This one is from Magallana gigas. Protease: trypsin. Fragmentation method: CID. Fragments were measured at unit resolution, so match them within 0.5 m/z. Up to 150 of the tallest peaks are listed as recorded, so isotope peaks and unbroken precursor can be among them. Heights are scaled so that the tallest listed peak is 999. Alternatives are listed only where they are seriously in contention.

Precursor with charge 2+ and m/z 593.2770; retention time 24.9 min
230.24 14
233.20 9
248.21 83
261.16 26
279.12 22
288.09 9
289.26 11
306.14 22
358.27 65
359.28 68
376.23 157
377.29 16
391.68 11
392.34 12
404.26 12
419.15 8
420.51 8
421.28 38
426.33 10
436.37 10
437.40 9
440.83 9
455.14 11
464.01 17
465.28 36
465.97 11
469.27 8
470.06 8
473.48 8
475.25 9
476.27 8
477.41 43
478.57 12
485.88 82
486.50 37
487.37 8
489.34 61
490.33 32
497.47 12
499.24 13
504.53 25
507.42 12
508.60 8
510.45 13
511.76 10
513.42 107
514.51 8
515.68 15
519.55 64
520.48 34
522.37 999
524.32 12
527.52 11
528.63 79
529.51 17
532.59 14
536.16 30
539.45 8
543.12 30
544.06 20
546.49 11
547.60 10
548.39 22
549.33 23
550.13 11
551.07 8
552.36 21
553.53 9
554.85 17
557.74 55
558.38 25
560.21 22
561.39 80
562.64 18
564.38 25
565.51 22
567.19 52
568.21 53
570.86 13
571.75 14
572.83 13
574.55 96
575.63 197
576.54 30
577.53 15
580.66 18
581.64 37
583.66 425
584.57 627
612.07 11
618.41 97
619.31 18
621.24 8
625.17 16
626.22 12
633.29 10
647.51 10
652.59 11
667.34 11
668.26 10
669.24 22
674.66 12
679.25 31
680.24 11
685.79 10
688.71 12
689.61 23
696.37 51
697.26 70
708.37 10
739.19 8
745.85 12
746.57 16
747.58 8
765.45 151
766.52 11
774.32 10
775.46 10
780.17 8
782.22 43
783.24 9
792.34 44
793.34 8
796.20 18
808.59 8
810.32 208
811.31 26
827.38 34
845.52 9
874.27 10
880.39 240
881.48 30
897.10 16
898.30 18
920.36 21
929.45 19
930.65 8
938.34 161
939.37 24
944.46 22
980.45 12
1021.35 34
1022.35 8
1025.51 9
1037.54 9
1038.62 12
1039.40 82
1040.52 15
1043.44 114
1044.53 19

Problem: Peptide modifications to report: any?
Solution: Yep: oxidation on M5.

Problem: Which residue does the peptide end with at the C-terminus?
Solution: Lysine, i.e. K.

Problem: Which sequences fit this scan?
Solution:
#1 AAYDM(+15.99)EIQTK [0.99]

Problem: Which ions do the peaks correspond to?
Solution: 248.21 = y2 +TK, 376.23 = y3 +Q, 489.34 = y4 +I, 618.41 = y5 +E, 765.45 = y6 +M(+15.99), 880.39 = y7 +D, 1043.44 = y8 +Y, 522.37 = y8++, 557.74 = y9++ +A, 306.14 = b3 +AAY, 421.28 = b4 +D, 568.21 = b5 +M(+15.99), 697.26 = b6 +E, 810.32 = b7 +I, 938.34 = b8 +Q, 1039.40 = b9 +T, 358.27 = y3-H2O, 359.28 = y3-NH3, 513.42 = y8-H2O++, 679.25 = b6-H2O, 792.34 = b7-H2O, 920.36 = b8-H2O, 1021.35 = b9-H2O, 669.24 = a6, 584.57 = precursor-H2O++, 377.29 = y3 13C, 619.31 = y5 13C, 680.24 = b6-H2O 13C, 766.52 = y6 13C, 793.34 = b7-H2O 13C, 811.31 = b7 13C, 881.48 = y7 13C, 939.37 = b8 13C, 1022.35 = b9-H2O 13C, 1040.52 = b9 13C, 1044.53 = y8 13C

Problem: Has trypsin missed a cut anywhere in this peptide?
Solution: No missed sites.